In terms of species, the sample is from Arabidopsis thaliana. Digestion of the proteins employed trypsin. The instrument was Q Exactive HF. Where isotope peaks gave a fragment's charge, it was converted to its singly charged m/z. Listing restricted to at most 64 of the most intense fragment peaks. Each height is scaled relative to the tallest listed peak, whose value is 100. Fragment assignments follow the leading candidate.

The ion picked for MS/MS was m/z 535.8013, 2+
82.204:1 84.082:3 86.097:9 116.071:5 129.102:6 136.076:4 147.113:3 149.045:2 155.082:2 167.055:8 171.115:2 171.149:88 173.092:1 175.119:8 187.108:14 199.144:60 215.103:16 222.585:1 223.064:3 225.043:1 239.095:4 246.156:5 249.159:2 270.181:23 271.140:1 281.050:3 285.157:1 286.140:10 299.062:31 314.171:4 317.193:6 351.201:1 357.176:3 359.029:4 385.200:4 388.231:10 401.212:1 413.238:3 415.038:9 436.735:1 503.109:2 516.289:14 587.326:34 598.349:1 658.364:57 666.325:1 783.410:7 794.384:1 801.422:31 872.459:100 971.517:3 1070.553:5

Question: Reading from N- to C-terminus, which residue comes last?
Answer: Arginine (R).

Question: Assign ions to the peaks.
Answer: 175.119 -> y1; 246.156 -> y2; 317.193 -> y3; 388.231 -> y4; 516.289 -> y5; 587.326 -> y6; 658.364 -> y7; 801.422 -> y8; 401.212 -> y8(2+); 872.459 -> y9; 436.735 -> y9(2+); 199.144 -> b2; 270.181 -> b3; 413.238 -> b4; 783.410 -> y8-H2O; 171.149 -> a2; 171.115 -> VA internal; 187.108 -> AE(+14.02)-CO internal; 215.103 -> AE(+14.02) internal; 271.140 -> AAQ internal; 286.140 -> AE(+14.02)A internal; 314.171 -> VAE(+14.02) internal; 357.176 -> AE(+14.02)AA internal

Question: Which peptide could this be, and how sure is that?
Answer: VVAE(+14.02)AAQAAAR
Certainty: highly likely
Also possible: none

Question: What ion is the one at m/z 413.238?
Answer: The peak at m/z 413.238 comes from b4, that is, the first 4 residues (VVAE), charge 1+.